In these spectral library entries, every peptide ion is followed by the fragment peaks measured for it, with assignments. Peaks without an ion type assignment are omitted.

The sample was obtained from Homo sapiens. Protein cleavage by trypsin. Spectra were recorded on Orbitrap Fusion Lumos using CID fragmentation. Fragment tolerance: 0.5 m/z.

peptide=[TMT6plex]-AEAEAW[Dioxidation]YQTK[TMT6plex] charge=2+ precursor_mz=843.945
273.2	41	a1
301.3	75	b1
376.3	161	y1
402.3	61	a2
430.3	287	b2
431.2	21	b2 iso1
473.3	42	a3
477.4	203	y2
501.3	150	b3
587.3	25	y3-H2O
588.4	48	y3-NH3
602.3	92	a4
605.4	174	y3
630.4	519	b4
631.3	46	b4 iso1
673.4	46	a5
701.4	514	b5
702.5	47	b5 iso1
750.5	33	y4-H2O
768.5	999	y4
769.5	79	y4 iso1
835.1	439	prec-H2O(2+)
901.5	110	b6-H2O
902.4	26	b6-H2O iso1
919.4	887	b6
920.5	104	b6 iso1
968.5	76	y5-H2O
986.5	250	y5
987.6	29	y5 iso1
1039.6	27	y6-H2O
1057.5	477	y6
1058.6	56	y6 iso1
1082.5	237	b7
1083.5	29	b7 iso1
1168.6	36	y7-H2O
1186.6	174	y7
1187.6	27	y7 iso1
1192.6	21	b8-H2O
1210.5	228	b8
1211.5	36	b8 iso1
1239.6	26	y8-H2O
1257.7	348	y8
1258.6	43	y8 iso1
1293.5	28	b9-H2O
1311.6	96	b9
1312.6	26	b9 iso1
1368.7	44	y9-H2O
1386.7	164	y9
1387.8	19	y9 iso1
Estimated confidence: 90%